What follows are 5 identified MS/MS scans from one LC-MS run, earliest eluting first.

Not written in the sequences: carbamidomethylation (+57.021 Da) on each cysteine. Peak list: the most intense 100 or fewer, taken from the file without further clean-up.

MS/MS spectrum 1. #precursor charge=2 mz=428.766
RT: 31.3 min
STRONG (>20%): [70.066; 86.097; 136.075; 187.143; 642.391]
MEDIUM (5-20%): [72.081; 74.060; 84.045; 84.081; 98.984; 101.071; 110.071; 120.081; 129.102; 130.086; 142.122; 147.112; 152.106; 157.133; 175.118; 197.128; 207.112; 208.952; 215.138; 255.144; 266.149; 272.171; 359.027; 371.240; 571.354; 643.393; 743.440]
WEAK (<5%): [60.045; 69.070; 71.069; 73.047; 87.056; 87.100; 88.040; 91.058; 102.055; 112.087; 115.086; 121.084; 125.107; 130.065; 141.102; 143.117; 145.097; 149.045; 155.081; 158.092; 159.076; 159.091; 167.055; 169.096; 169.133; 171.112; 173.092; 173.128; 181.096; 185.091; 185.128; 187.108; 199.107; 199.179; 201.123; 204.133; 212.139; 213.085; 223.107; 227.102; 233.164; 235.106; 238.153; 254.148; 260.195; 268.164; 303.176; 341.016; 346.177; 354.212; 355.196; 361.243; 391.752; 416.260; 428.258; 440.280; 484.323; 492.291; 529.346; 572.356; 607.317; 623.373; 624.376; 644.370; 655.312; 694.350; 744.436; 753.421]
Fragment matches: 175.12 = y1, 272.17 = y2, 371.24 = y3, 484.32 = y4, 571.35 = y5, 642.39 = y6, 743.44 = y7, 215.14 = b2, 158.09 = y1-NH3, 255.14 = y2-NH3, 354.21 = y3-NH3, 197.13 = b2-H2O, 268.16 = b3-H2O, 355.20 = b4-H2O, 187.14 = a2, 145.10 = internal TA-CO, 155.08 = internal TA-H2O, 159.08 = internal AS, 173.09 = internal TA, 173.13 = internal SL-CO, 201.12 = internal SL, 60.05 = Imm-S, 70.07 = Imm-P, 72.08 = Imm-V, 74.06 = Imm-T, 86.10 = Imm-L/I, 112.09 = Imm-R-NH3, 71.07 = Imm-P M+1, 87.10 = Imm-L/I M+1, 572.36 = y5 M+1, 643.39 = y6 M+1
Candidate: LTASLVPR (confidence 99%)
Calculated monoisotopic mass: 855.5178 Da | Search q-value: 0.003

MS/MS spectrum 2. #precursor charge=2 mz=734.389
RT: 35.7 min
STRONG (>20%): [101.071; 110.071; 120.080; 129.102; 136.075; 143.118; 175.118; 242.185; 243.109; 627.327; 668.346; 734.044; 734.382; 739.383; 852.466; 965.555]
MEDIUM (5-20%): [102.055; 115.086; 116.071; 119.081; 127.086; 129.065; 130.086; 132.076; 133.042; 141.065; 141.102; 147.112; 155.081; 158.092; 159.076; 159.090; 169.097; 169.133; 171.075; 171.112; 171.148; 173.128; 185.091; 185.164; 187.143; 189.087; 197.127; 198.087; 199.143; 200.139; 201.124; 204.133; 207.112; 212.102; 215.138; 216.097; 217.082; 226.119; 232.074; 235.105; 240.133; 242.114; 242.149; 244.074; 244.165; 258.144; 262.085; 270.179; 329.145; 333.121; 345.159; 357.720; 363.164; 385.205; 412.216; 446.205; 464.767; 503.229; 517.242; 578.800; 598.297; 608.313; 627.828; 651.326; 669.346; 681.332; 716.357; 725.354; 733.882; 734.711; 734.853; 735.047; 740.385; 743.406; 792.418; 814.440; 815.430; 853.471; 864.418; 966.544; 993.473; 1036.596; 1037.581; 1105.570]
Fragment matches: 175.12 = y1, 668.35 = y6, 739.38 = y7, 852.47 = y8, 965.56 = y9, 1036.60 = y10, 171.11 = b2, 503.23 = b5, 158.09 = y1-NH3, 651.33 = y6-NH3, 598.30 = b6-H2O, 143.12 = a2, 244.17 = a3, 333.12 = internal TCA, 345.16 = internal CAI, 446.21 = internal TCAI, 101.07 = Imm-Q, 133.04 = Imm-C(cam), 669.35 = y6 M+1, 740.39 = y7 M+1, 853.47 = y8 M+1
Candidate: AVTCAILAPNGPQR (confidence 99%)
Calculated monoisotopic mass: 1466.7664 Da | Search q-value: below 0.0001

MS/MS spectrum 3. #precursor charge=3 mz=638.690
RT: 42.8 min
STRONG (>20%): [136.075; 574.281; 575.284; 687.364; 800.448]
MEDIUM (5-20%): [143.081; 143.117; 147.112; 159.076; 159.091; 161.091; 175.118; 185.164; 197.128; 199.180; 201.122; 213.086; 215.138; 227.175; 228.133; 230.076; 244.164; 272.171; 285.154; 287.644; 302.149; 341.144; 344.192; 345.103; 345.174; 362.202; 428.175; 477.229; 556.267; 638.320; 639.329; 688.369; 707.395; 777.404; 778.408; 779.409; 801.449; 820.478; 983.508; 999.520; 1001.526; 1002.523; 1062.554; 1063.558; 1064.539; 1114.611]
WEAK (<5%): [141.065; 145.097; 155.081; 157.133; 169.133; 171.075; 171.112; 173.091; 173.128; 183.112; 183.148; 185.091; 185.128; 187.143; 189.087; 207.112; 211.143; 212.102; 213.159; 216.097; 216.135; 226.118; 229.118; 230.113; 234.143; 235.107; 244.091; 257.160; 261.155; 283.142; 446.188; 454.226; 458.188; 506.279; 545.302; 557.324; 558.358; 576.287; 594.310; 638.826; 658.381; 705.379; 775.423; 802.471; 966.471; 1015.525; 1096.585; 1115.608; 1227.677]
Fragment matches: 147.11 = y1, 234.14 = y2, 362.20 = y3, 477.23 = y4, 574.28 = y5, 287.64 = y5 2+, 687.36 = y6, 344.19 = y6 2+, 800.45 = y7, 557.32 = b5, 658.38 = b6, 1001.53 = b11, 1114.61 = b12, 1227.68 = b13, 216.14 = y2-H2O, 345.17 = y3-NH3, 173.09 = y3-NH3 2+, 230.11 = y4-H2O 2+, 556.27 = y5-H2O, 211.14 = b2-NH3, 983.51 = b11-H2O, 1096.59 = b12-H2O, 216.10 = internal TGG, 228.13 = internal GGI, 285.15 = internal GGGI, 341.14 = internal PDQ, 428.18 = internal PDQS, 454.23 = internal LPDQ, 575.28 = y5 M+1, 576.29 = y5 M+2, 688.37 = y6 M+1, 801.45 = y7 M+1, 1002.52 = b11 M+1, 1115.61 = b12 M+1
Candidate: VKDTLTATGGGILLPDQSK (confidence 99%)
Calculated monoisotopic mass: 1913.0470 Da | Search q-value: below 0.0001

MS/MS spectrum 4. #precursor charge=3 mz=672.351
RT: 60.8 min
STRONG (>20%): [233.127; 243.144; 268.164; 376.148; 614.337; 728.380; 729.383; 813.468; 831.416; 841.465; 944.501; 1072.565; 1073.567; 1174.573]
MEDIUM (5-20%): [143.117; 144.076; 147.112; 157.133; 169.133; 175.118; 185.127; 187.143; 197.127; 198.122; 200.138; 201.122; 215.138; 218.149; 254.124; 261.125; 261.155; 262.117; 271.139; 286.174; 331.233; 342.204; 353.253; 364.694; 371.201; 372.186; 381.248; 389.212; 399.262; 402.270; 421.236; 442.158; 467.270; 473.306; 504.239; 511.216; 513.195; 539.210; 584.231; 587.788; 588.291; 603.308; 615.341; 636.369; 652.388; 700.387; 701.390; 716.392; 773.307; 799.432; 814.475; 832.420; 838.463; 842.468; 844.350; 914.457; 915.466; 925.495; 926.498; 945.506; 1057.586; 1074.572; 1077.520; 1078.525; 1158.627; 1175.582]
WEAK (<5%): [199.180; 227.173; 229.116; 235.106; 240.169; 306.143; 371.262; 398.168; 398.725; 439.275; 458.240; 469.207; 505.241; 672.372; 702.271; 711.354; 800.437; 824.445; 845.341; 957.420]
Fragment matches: 147.11 = y1, 218.15 = y2, 331.23 = y3, 402.27 = y4, 473.31 = y5, 636.37 = y6, 799.43 = y7, 914.46 = y8, 1077.52 = y9, 1174.57 = y10, 587.79 = y10 2+, 467.27 = b4, 614.34 = b5, 728.38 = b6, 364.69 = b6 2+, 841.47 = b7, 421.24 = b7 2+, 200.14 = y2-H2O, 201.12 = y2-NH3, 254.12 = b2-NH3, 711.35 = b6-NH3, 824.45 = b7-NH3, 439.28 = a4, 700.39 = a6, 813.47 = a7, 306.14 = internal YAA, 376.15 = internal PYD, 398.17 = internal YYA, 442.16 = internal YDY, 458.24 = internal PVFN, 469.21 = internal YYAA, 513.20 = internal DYYA, 539.21 = internal PYDY, 702.27 = internal PYDYY, 773.31 = internal PYDYYA, 588.29 = y10 2+ M+1, 615.34 = b5 M+1, 701.39 = a6 M+1, 729.38 = b6 M+1, 800.44 = y7 M+1, 814.48 = a7 M+1, 842.47 = b7 M+1, 915.47 = y8 M+1, 1078.53 = y9 M+1, 1175.58 = y10 M+1
Candidate: NRPVFNLPYDYYAAIAK (confidence 99%)
Calculated monoisotopic mass: 2014.0312 Da | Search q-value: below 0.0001
Apparently also in the isolation window: LATIIDIVDQNK (2+, m/z 671.88): 185.13 = b2, 261.16 = y2, 286.17 = b3, 389.21 = y3, 504.24 = y4, 603.31 = y5, 716.39 = y6, 831.42 = y7, 944.50 = y8, 1057.59 = y9, 1158.63 = y10

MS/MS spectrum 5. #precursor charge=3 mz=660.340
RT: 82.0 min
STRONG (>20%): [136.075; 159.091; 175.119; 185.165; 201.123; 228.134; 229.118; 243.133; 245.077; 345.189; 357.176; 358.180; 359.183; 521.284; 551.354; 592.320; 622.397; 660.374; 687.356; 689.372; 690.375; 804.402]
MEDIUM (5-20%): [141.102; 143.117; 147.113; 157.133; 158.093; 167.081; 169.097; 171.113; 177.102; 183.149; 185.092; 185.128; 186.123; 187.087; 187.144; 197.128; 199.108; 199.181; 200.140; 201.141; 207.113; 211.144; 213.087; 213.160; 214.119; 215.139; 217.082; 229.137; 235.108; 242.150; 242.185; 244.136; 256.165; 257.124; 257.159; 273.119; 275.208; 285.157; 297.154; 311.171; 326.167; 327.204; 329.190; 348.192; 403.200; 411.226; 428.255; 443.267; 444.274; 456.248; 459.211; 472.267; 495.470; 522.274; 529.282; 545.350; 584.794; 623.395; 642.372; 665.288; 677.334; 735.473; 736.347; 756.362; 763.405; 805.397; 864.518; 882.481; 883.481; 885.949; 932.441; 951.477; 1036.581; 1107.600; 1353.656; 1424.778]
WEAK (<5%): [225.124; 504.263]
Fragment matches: 175.12 = y1, 521.28 = y5, 592.32 = y6, 689.37 = y7, 345.19 = y7 2+, 804.40 = y8, 951.48 = y9, 1353.66 = y13, 677.33 = y13 2+, 229.12 = b2, 357.18 = b4, 456.25 = b5, 158.09 = y1-NH3, 504.26 = y5-NH3, 201.12 = a2, 228.13 = internal AGV, 242.15 = internal LAG, 256.17 = internal GVV, 327.20 = internal AGVV, 403.20 = internal PTGF, 229.14 = internal AGV M+1, 690.38 = y7 M+1
Candidate: DLAGVVAPTGFFDPAGFAAR (confidence 99%)
Calculated monoisotopic mass: 1977.9949 Da | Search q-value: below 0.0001

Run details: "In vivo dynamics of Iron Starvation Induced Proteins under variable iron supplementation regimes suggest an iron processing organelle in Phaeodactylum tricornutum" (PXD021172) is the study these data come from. Material from Phaeodactylum tricornutum was analysed. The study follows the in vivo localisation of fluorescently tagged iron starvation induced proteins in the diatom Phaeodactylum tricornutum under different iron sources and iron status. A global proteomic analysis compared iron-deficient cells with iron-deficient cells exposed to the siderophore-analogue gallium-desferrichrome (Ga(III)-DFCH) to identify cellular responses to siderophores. Conditions of this sample: material: cells. Digest: trypsin. Source instrument: Q Exactive Plus.